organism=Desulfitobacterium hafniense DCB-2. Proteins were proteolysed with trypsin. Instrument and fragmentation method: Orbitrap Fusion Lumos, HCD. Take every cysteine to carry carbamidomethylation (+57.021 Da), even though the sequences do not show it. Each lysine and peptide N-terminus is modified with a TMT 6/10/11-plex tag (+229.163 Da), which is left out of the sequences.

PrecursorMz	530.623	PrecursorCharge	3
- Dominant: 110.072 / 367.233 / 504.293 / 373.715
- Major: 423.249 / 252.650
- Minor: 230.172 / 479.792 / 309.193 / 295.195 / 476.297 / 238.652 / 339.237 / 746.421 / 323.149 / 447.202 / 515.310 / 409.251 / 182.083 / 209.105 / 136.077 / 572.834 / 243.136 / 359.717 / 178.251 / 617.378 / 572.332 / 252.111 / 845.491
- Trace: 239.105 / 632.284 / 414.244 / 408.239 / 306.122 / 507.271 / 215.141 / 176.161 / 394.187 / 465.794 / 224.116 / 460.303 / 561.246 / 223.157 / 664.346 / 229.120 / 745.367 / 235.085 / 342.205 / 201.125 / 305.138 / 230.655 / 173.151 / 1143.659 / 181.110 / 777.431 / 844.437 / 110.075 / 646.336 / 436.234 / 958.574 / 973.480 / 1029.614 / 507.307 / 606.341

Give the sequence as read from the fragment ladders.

The precursor at m/z 530.623 with charge 3+ has a neutral mass of 1588.847 Da.

Series: y; read from: C-terminus; start: water plus a proton (19.018):
y1 182.083: +163.065 = Y
y2 239.105: +57.022 = G
y4 447.202: +208.097 = a gap, perhaps A + H
y5 561.246: +114.044 = N
y6 632.284: +71.038 = A
y7 745.367: +113.083 = L/I
y8 844.437: +99.070 = V
y9 973.480: +129.043 = E
Remaining mass between the last y ion and MH+: 616.37 = a gap that this step does not resolve

Starting from a proton (1.007), the b series reads from the N-terminus:
b1 367.233: +366.226 = H with the terminal +229.16
b2 504.293: +137.060 = H
b3 617.378: +113.085 = L/I
b4 746.421: +129.043 = E
b5 845.491: +99.070 = V
b6 958.574: +113.083 = L/I
b7 1029.614: +71.040 = A
b8 1143.659: +114.045 = N

Together the steps give HHLEVLAN[gap 208.097]GY, with each open stretch written as its mass. L is written for L/I.

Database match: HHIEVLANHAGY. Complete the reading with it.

208.097 Da is HA, whose residues add up to 208.096.
Calculated mass 1588.831 Da; observed 1588.847 Da.

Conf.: very high
Peak identities: 110.072 (H immonium); 367.233 (b1); 504.293 (b2); 373.715 (b4^2); 423.249 (b5^2); 252.650 (b2^2); 230.172 (tag ion); 479.792 (b6^2); 309.193 (b3^2); 476.297 (a2); 339.237 (a1); 746.421 (b4); 323.149 (internal-ANH); 447.202 (y4); 515.310 (b7^2); 182.083 (y1); 209.105 (internal-HA); 136.077 (Y immonium); 572.834 (b8^2 13C); 243.136 (internal-IE); 617.378 (b3); 572.332 (b8^2); 252.111 (internal-NH); 845.491 (b5); 239.105 (y2); 632.284 (y6); 414.244 (b5-H2O^2); 215.141 (internal-IE-CO); 394.187 (internal-ANHA); 224.116 (internal-NH-CO); 561.246 (y5); 229.120 (internal-EV); 745.367 (y7); 342.205 (internal-IEV); 201.125 (internal-EV-CO); 1143.659 (b8); 181.110 (internal-HA-CO); 844.437 (y8); 436.234 (internal-LANH); 958.574 (b6); 973.480 (y9); 1029.614 (b7)